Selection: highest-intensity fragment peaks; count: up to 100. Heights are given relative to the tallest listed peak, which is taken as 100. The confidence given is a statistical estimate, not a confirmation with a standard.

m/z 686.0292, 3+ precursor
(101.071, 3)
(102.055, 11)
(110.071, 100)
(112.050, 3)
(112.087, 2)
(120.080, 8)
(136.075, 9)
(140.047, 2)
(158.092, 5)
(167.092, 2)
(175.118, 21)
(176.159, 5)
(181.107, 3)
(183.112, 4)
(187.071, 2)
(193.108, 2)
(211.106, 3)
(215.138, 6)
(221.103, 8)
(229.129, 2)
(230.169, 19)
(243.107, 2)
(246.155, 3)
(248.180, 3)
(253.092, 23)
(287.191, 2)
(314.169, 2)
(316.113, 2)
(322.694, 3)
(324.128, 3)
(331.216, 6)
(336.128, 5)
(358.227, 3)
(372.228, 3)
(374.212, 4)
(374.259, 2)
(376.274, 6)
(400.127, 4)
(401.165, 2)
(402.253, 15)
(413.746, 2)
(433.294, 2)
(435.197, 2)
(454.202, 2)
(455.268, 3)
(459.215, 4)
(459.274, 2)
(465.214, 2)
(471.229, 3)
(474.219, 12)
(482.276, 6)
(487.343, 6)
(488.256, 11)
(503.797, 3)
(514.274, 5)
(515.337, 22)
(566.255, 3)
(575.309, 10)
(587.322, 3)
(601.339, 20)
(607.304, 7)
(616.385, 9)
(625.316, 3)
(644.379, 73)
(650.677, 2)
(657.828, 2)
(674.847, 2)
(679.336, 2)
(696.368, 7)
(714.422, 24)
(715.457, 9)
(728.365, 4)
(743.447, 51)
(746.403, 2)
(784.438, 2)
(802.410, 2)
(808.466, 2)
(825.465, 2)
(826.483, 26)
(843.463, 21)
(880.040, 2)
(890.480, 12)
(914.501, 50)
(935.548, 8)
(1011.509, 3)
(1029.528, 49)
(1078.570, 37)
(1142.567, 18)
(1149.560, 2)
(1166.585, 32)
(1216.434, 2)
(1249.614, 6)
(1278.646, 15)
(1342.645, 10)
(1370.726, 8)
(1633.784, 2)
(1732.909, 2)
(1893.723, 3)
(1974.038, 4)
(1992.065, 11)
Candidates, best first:
- [TMT6plex]-TAIEVM[Oxidation]HDAELLNQAR (99%)
Mods: a TMT 6/10/11-plex tag on the N-terminus and oxidation on M6; Formula: C84[13C]4H147N24[15N]O29S; Mass error: +1.7 ppm; Cleavages seen: 15 of 15; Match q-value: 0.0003; Organism: Nematostella vectensis; Stretches of unproven order: none
What each peak is:
ion	m/z
y1 +R	175.118
y2 +A	246.155
y3 +Q	374.212
y4 +N	488.256
y5 +L	601.339
y6 +L	714.422
y7 +E	843.463
y8 +A	914.501
y9 +D	1029.528
y10 +H	1166.585
b1 +[TMT6plex]-T	331.216
b2 +A	402.253
b3 +I	515.337
b4 +E	644.379
b5 +V	743.447
b6 +M[Oxidation]	890.480
b7^2+ +H	514.274
b8 +D	1142.567
b9^2+ +A	607.304
b10 +E	1342.645
b11^2+ +L	728.365
y1-17	158.092
y2-17	229.129
y4-17	471.229
y9-18	1011.509
y10-17	1149.560
y11-64	1249.614
b6-64	826.483
b8-64	1078.570
b10-64	1278.646
a2	374.259
a3	487.343
a4	616.385
a5	715.457
internal-DA	187.071
internal-NQ	243.107
internal-HD	253.092
internal-AIE	314.169
internal-DAE	316.113
internal-HDA	324.128
internal-M[Oxidation]HD	400.127
Q immonium	101.071
E immonium	102.055
H immonium	110.071
R-17 immonium	112.087
cleaved tag	230.169

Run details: Source organism: Nematostella vectensis. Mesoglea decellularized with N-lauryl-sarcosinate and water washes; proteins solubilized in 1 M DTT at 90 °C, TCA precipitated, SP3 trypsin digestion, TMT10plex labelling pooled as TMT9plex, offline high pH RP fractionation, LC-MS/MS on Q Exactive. Recorded for this sample: material: decellularized mesoglea (extracellular matrix). The proteins underwent trypsin digestion. Recorded on Q Exactive.